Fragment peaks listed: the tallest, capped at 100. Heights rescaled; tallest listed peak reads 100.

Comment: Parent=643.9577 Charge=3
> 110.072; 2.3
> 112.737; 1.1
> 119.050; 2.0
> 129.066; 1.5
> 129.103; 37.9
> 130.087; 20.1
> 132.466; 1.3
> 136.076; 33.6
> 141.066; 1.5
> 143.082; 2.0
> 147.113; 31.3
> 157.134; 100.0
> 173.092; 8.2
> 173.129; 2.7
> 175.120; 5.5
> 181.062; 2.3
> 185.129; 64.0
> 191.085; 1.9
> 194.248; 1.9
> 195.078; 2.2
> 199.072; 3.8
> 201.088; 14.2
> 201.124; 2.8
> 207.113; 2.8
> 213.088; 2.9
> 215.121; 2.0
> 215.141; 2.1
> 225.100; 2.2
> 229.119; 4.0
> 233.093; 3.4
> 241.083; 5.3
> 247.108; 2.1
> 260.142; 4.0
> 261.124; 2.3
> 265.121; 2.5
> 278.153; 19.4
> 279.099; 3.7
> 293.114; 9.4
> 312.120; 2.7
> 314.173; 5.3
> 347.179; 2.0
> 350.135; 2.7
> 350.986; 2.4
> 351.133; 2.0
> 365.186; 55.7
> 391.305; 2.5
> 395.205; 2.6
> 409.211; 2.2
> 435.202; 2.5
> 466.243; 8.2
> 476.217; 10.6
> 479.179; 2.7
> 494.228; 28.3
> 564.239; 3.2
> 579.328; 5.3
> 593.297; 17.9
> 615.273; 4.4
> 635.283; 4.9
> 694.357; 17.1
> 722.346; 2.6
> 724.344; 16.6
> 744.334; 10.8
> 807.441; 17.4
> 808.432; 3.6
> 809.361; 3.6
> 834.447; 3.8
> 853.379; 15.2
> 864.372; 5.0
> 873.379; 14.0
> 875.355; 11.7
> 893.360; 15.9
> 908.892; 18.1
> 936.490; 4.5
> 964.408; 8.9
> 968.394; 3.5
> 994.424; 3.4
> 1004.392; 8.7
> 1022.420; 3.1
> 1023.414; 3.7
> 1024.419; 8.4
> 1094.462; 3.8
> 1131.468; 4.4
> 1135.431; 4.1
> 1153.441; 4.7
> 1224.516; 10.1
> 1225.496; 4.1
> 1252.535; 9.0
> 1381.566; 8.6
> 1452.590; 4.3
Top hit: LAEQ[Deamidated]AERYDEMVESMK 99%
Formula: C80H128N20O31S2
Theoretical neutral mass: 1928.8496 Da
Cleavages seen: 13 of 15
Protein: 14-3-3 protein epsilon (YWHAE, P62258)
Location: 13-28
Protein's organism: Homo sapiens
Neutral mass: 1928.851 Da
Stretches of unproven order: A5-R7
Peak assignments: 129.103 y1-H2O; 130.087 y1-NH3; 136.076 imm Y; 147.113 y1; 157.134 a2; 173.092 internal AE-CO; 185.129 b2; 201.088 internal AE; 201.124 internal VE-CO; 229.119 internal VE; 260.142 y2-H2O; 261.124 y2-NH3; 278.153 y2; 279.099 internal YD; 314.173 b3; 347.179 y3-H2O; 365.186 y3; 435.202 internal RYD; 476.217 y4-H2O; 494.228 y4; 564.239 internal ERYD; 593.297 y5; 635.283 y10-H2O^2+; 724.344 y6; 744.334 y12^2+; 853.379 y7; 864.372 y14-H2O^2+; 873.379 y14^2+; 908.892 y15^2+; 968.394 y8; 1131.468 y9

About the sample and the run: In terms of species, the sample is from Homo sapiens. The digestion used trypsin. Fragmentation | HCD.